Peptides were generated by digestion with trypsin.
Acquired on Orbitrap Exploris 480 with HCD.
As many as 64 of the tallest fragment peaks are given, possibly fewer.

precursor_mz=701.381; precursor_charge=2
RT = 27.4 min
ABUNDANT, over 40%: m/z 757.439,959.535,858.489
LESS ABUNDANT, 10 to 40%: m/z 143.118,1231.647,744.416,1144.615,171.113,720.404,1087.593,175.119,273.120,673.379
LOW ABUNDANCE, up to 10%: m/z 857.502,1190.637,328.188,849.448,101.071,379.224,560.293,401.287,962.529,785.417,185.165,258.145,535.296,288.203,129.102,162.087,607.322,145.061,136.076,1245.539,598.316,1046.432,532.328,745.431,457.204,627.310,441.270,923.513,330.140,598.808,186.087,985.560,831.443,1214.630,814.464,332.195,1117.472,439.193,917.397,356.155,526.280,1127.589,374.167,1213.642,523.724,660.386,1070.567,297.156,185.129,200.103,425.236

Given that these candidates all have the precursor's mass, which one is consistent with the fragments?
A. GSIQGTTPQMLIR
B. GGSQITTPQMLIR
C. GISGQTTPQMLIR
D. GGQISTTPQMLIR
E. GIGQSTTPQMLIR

C - GISGQTTPQMLIR.

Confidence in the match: secure
Ion assignments:
- 175.119: y1
- 288.203: y2
- 401.287: y3
- 532.328: y4
- 660.386: y5
- 757.439: y6
- 379.224: y6++
- 858.489: y7
- 959.535: y8
- 1087.593: y9
- 1144.615: y10
- 1231.647: y11
- 171.113: b2
- 258.145: b3
- 1070.567: y9-NH3
- 535.296: y9-H2O++
- 1127.589: y10-NH3
- 1213.642: y11-H2O
- 1214.630: y11-NH3
- 607.322: y11-H2O++
- 297.156: b4-H2O
- 627.310: b7-H2O
- 143.118: a2
- 145.061: int. SG
- 186.087: int. GQ
- 273.120: int. SGQ
- 374.167: int. SGQT
- 101.071: immonium Q